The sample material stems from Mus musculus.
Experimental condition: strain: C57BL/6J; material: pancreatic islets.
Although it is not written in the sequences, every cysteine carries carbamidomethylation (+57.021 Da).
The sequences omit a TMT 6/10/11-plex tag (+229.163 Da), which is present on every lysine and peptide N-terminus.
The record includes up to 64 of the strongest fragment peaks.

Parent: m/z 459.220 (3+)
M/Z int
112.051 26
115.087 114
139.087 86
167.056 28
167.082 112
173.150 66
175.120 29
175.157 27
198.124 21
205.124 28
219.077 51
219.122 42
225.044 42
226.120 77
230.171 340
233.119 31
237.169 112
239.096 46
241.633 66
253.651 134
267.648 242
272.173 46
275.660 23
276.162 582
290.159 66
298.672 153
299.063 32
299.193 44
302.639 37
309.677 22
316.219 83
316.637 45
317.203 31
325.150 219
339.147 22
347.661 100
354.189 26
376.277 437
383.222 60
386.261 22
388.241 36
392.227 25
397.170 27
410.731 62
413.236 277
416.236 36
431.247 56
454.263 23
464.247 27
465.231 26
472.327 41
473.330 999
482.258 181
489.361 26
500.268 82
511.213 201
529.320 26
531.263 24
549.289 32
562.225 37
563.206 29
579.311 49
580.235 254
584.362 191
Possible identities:
1) S(+79.97)NS(+79.97)PQPK, 99%
Molecular formula: C47[13C]8H94N12[15N]2O22P2
Monoisotopic mass: 1374.6351 Da
Intensity explained: 43%
Species: Mus musculus
Observed mass: 1374.638 Da
Annotation: 473.33 = y(2) | 376.28 = y(1) | 230.17 = intact tag | 413.24 = b(2)-98 | 580.24 = b(3)-98 | 511.21 = b(2) | 584.36 = y(3)-17 | 237.17 = y(2)^2+ | 397.17 = b(1)